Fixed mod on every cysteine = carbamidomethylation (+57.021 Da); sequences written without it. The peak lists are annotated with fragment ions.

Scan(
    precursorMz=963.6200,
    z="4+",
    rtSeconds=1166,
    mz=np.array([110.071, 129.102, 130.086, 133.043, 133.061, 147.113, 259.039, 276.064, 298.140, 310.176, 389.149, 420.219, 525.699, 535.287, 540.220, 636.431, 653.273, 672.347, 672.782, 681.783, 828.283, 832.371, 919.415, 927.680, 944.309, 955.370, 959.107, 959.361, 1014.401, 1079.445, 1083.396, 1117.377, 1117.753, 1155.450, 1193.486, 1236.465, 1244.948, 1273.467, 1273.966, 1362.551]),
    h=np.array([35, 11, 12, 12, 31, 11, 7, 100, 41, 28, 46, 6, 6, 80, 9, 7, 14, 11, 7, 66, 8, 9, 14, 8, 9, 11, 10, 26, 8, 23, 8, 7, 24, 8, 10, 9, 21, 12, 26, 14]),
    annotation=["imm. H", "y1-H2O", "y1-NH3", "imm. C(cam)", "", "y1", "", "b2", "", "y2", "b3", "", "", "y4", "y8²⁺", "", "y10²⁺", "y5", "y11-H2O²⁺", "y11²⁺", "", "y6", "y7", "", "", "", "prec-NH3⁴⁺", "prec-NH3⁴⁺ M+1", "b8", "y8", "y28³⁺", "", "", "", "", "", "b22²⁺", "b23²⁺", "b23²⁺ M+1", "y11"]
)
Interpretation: DCILTCNHGNGGCQHSCDDTADGPECSCHPQYK isolated at M+1 (prob. 90%)
Mods: only the fixed ones
Theoretical neutral mass: 3849.4389 Da
Intensity explained: 77%
Cleavages seen: 13 of 32
Neutral mass: 3850.451 Da (M+1 peak)
Stretches of unproven order: D1-C2, L4-T5, C6-H8, G9-D22, P24-E25, P30-Q31

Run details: The sample material stems from Homo sapiens. Sample details: material: urine; clinical group: healthy; extract: protein fraction (ultrafiltration retentate, digested); fraction: fraction 7-9; method: LC-MS/MS, Q Exactive. Fragmented by HCD.